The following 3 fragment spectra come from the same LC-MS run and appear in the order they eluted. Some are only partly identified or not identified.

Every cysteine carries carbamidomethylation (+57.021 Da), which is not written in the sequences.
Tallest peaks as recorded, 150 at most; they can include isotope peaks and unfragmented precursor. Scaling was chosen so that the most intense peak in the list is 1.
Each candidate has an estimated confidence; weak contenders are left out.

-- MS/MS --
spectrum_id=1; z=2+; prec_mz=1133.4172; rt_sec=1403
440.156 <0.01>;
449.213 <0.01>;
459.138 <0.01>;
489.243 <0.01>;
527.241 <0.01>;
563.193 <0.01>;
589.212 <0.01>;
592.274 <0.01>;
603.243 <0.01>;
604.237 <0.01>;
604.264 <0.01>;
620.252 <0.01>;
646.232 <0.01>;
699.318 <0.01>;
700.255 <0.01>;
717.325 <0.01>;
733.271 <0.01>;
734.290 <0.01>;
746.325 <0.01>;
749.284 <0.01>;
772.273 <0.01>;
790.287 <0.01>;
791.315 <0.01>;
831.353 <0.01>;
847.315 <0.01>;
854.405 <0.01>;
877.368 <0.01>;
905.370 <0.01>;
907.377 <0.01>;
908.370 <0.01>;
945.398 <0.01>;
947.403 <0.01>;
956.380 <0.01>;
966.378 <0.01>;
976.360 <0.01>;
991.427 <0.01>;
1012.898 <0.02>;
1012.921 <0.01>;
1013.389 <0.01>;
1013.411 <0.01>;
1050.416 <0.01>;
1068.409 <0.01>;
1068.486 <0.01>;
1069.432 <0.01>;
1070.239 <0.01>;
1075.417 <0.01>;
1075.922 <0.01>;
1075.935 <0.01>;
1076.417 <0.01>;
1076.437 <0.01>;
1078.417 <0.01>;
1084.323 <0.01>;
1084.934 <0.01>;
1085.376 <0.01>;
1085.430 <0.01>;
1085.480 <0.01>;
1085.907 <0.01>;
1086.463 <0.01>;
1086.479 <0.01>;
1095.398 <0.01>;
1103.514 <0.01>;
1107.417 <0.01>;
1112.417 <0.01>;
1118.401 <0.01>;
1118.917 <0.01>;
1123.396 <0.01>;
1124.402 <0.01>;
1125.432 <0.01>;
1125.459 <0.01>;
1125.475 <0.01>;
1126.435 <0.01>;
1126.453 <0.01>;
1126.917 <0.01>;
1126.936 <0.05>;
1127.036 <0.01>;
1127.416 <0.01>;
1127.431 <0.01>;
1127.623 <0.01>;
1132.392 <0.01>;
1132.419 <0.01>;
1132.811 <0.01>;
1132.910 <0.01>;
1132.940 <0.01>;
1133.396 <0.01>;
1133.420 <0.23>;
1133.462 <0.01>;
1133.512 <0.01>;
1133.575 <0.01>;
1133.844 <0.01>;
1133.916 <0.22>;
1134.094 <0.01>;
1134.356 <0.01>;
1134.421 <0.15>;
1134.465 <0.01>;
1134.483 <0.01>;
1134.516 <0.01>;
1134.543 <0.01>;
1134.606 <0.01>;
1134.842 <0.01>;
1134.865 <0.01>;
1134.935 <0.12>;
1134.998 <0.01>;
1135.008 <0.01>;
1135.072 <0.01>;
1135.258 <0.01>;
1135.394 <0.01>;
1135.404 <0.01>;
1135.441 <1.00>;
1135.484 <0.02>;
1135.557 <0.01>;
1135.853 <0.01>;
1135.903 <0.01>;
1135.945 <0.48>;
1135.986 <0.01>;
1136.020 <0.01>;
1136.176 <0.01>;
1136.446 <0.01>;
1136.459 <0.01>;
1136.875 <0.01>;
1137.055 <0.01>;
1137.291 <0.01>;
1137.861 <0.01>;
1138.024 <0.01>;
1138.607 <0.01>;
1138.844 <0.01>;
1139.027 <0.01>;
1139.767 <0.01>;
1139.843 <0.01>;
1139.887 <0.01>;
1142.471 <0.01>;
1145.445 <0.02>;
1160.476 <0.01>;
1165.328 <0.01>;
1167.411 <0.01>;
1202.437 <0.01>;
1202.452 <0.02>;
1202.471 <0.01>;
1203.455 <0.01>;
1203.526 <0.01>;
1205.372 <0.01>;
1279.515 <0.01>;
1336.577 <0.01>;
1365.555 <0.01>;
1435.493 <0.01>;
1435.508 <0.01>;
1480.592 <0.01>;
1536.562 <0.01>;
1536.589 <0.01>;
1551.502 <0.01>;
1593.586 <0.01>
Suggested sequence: SPMAESLDGGCSSSS(ph)EDQGER (prob. 15%); or SPMAESLDGGCSSS(ph)SEDQGER (prob. 15%); or SPMAESLDGGCSS(ph)SSEDQGER (prob. 15%); or SPMAESLDGGCS(ph)SSSEDQGER (prob. 15%)
Same sequence; the site is what is uncertain.
Labelled peaks (first sequence): 489.243: y4; 603.243: b6; 604.264: y5; 831.353: b8; 945.398: b10; 1124.402: precursor-H2O^2; 1133.420: precursor^2; 1279.515: b13; 1435.493: y13

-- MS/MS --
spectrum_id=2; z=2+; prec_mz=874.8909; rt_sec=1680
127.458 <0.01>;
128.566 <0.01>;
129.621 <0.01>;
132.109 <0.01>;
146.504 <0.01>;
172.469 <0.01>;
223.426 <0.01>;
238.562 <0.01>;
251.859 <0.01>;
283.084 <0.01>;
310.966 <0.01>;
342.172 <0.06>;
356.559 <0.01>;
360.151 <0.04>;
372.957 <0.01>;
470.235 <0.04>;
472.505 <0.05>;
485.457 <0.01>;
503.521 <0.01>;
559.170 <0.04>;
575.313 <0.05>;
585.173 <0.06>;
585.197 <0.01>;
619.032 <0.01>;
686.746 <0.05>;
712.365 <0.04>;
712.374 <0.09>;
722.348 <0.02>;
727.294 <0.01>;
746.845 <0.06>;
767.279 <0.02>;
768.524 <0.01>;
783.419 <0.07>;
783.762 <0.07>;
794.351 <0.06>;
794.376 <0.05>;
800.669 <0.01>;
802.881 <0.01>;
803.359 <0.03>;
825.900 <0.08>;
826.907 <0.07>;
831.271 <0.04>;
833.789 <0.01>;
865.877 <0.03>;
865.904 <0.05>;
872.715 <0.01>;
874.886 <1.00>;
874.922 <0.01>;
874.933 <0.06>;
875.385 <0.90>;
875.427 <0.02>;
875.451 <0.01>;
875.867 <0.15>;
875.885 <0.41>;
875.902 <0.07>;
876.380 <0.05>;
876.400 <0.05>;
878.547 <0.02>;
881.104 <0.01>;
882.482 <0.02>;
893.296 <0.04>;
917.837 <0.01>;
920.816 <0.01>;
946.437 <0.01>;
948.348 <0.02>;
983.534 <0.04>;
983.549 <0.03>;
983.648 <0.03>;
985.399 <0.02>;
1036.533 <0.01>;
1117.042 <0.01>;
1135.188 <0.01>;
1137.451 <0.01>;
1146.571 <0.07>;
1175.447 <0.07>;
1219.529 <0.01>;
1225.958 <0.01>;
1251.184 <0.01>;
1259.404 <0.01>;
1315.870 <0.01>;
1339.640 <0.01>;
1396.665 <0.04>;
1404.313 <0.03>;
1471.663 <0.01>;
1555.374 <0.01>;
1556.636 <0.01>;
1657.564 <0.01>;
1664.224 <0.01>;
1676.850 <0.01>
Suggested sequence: GSQSY(ph)YTVAHAISER (prob. 85%); or GSQSYY(ph)TVAHAISER (prob. 5%); or GS(ph)QSYYTVAHAISER (prob. 5%)
Same sequence; the site is what is uncertain.
Modifications: phosphorylation on Y5; Elemental formula: C72H110N21O28P; Monoisotopic mass: 1747.7567 Da; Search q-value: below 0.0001; Protein match: SWI/SNF-related matrix-associated actin-dependent regulator of chromatin subfamily A member 2 (SMARCA2, P51531); Protein's organism: Homo sapiens; Residues the ladder does not order: G1-S4, A11-R15
Labelled peaks (first sequence): 360.151: b4; 575.313: y5; 585.173: b5-H2O; 712.374: y6; 783.419: y7; 794.351: y13-NH3^2; 825.900: precursor-H3PO4^2; 865.877: precursor-H2O^2; 874.886: precursor^2; 875.385: precursor^2 isotope; 882.482: y8; 948.348: b8-H2O; 983.534: y9; 1146.571: y10; 1556.636: b14-H2O

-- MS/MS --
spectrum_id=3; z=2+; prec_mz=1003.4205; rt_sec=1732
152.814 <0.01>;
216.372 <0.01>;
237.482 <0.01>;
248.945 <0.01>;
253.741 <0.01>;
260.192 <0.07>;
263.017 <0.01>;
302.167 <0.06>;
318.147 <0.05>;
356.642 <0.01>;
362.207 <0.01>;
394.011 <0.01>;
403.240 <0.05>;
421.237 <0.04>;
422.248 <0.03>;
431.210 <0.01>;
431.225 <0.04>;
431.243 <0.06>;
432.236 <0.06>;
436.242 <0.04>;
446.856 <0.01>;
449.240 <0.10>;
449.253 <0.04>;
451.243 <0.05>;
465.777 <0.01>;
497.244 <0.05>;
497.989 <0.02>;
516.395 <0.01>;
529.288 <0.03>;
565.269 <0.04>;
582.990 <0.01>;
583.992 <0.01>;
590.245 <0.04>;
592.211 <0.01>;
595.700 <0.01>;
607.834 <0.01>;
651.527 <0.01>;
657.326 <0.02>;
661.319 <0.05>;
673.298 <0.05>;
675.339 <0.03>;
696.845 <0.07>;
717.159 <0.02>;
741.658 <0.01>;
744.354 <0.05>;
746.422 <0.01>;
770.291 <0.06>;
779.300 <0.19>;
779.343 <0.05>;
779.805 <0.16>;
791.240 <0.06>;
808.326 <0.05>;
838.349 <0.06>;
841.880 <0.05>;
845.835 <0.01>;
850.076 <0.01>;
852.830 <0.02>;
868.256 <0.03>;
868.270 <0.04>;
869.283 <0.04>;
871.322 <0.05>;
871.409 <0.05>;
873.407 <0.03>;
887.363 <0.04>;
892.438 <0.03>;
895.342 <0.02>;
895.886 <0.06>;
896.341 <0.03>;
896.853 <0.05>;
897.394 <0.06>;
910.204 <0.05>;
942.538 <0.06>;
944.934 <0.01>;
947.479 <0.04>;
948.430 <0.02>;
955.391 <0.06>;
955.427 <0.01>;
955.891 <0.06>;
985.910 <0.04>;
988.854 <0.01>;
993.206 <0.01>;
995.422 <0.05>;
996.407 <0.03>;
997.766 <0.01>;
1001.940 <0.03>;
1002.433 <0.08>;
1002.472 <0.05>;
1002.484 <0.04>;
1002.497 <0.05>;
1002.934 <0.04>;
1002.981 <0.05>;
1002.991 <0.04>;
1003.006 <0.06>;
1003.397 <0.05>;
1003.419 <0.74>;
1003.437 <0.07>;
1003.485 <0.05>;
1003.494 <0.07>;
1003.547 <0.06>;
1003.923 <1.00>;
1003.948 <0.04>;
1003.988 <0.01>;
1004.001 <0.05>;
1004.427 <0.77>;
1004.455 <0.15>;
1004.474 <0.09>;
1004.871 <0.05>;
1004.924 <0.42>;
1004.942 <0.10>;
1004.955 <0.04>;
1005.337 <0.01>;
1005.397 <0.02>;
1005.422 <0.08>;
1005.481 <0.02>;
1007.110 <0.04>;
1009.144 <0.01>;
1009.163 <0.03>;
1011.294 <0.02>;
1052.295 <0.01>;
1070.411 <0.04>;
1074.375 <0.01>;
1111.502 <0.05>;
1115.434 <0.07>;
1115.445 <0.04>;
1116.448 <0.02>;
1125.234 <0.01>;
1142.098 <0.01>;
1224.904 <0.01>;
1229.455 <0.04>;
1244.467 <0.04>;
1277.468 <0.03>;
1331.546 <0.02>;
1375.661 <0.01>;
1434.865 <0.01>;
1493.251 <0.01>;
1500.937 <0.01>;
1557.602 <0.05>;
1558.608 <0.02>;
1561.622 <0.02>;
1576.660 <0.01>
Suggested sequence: ITSFPESEGYSY(ph)ETSTK (prob. 98%)
Modifications: phosphorylation on Y12; Elemental formula: C85H125N18O36P; Monoisotopic mass: 2004.8241 Da; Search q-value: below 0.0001; Protein match: Microtubule-associated protein 1B (MAP1B, P46821); Protein's organism: Homo sapiens; Residues the ladder does not order: I1-T2, P5-E6, Y12-E13, T14-K17
Labelled peaks: 302.167: b3; 431.225: b4-H2O; 436.242: y4; 449.240: b4; 657.326: b6-H2O; 675.339: b6; 744.354: b7-H2O; 770.291: y13-H2O^2; 779.300: y13^2; 779.805: y13^2 isotope; 808.326: y6; 852.830: y14^2; 873.407: b8-H2O; 887.363: y15-H2O^2; 895.342: y7; 896.341: y15^2; 948.430: b9; 1003.419: precursor^2; 1111.502: b10; 1115.434: y9; 1244.467: y10; 1557.602: y13; 1558.608: y13 isotope

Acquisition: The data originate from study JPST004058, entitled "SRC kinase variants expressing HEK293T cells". Sample species: Homo sapiens. Sample details: strain: HEK293T; material: cell lysate; extract: TiO2 phosphopeptide enrichment. Digest: trypsin.